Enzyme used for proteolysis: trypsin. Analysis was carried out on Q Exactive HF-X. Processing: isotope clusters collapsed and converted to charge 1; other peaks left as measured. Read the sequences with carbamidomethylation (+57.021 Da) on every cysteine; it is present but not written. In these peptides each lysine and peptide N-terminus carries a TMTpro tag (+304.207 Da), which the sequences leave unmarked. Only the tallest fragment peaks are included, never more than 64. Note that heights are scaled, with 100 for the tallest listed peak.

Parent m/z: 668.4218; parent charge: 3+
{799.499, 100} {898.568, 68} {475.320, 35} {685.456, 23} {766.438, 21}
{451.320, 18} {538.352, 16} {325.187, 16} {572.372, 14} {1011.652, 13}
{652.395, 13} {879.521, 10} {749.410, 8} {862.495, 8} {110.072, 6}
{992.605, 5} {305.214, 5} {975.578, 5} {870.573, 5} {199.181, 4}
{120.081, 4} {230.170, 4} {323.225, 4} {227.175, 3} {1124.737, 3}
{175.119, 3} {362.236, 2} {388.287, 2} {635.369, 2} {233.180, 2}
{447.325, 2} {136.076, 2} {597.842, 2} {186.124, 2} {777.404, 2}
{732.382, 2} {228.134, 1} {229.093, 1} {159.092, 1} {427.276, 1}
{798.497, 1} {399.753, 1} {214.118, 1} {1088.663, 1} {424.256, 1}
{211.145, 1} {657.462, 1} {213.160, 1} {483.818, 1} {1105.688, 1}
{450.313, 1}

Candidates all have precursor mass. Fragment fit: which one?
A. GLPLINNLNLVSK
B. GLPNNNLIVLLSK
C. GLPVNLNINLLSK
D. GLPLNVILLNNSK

D

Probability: 99%
Ions assigned: 451.320: y1, 538.352: y2, 652.395: y3, 766.438: y4, 879.521: y5, 992.605: y6, 1105.688: y7, 362.236: b1, 475.320: b2, 572.372: b3, 685.456: b4, 799.499: b5, 898.568: b6, 1011.652: b7, 1124.737: b8, 635.369: y3-NH3, 749.410: y4-NH3, 862.495: y5-NH3, 975.578: y6-NH3, 1088.663: y7-NH3, 447.325: a2, 657.462: a4, 870.573: a6, 186.124: internal NV-CO, 199.181: internal IL-CO, 211.145: internal LP, 213.160: internal VI, 214.118: internal NV, 227.175: internal IL, 228.134: internal LN, 229.093: internal NN, 325.187: internal PLN, 424.256: internal PLNV, 305.214: whole tag